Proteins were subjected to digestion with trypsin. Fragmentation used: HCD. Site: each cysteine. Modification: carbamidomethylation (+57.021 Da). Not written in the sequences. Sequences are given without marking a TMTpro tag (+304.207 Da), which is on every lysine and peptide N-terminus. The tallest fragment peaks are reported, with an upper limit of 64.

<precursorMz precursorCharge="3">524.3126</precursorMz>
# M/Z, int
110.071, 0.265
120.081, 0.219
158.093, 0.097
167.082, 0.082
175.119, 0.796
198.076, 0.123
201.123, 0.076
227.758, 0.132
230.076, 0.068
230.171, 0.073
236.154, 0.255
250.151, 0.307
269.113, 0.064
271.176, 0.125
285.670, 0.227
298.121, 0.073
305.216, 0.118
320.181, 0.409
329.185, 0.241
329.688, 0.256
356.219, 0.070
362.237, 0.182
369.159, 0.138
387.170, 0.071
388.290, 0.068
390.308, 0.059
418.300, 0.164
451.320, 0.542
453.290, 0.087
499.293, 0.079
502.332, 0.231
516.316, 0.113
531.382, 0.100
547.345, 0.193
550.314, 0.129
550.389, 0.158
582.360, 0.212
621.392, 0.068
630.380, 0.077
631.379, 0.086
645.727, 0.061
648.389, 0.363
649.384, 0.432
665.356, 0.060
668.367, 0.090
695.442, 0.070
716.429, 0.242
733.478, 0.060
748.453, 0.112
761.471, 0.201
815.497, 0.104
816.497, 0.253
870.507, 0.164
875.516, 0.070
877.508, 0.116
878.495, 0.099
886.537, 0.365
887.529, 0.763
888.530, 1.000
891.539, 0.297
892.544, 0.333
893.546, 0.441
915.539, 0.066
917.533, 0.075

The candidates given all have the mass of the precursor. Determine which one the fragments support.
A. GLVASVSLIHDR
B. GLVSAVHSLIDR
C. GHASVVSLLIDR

Answer: C, GHASVVSLLIDR. Totals of matched b and y ions: 2 for A, 3 for B and 9 for C.

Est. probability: 99%
Peak annotations: 110.07 is imm H, 158.09 is y(1)-NH3, 175.12 is y(1), 250.15 is b(2)++, 285.67 is b(3)++, 305.22 is intact tag, 320.18 is b(4)-H2O++, 329.19 is b(4)++, 362.24 is b(1), 499.29 is b(2), 516.32 is y(4), 716.43 is y(6), 815.50 is y(7)